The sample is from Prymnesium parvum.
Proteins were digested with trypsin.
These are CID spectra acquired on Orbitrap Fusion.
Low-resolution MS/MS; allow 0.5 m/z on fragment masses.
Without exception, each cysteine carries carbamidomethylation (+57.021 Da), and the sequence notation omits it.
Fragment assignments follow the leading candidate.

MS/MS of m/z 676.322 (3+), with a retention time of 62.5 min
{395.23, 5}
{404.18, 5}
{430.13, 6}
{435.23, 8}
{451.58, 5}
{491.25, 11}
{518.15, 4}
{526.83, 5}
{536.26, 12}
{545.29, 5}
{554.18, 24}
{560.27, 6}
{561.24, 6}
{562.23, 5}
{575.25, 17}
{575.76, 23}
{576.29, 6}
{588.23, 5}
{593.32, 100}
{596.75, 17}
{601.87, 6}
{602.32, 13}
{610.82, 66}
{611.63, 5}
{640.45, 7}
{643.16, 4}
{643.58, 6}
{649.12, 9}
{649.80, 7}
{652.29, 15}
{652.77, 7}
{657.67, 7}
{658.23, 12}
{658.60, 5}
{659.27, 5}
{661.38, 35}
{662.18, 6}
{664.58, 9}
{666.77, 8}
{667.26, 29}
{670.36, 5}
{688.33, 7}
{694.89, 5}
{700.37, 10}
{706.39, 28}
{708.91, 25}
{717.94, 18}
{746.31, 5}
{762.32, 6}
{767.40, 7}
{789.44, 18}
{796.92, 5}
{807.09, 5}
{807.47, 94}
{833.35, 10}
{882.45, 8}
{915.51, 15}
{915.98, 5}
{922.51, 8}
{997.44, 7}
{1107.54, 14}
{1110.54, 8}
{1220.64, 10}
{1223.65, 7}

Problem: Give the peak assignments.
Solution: 536.26 = y5, 593.32 = y6 +G, 706.39 = y7 +L, 807.47 = y8 +T, 1107.54 = b10, 1220.64 = b11 +I, 610.82 = b11++, 661.38 = b12++ +T, 717.94 = b13++ +L, 688.33 = y7-H2O, 789.44 = y8-H2O, 545.29 = b10-H2O++, 601.87 = b11-H2O++, 652.29 = b12-H2O++, 708.91 = b13-H2O++, 435.23 = y4 or b4, 554.18 = b10++ or b5-H2O, 575.25 = y11++ or y6-H2O

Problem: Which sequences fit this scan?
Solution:
1. TAVYHYSGNNITLGTACGK (confidence 0.99)

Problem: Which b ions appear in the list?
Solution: b10, b11, b12 and b13.

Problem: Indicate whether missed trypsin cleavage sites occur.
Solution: Zero.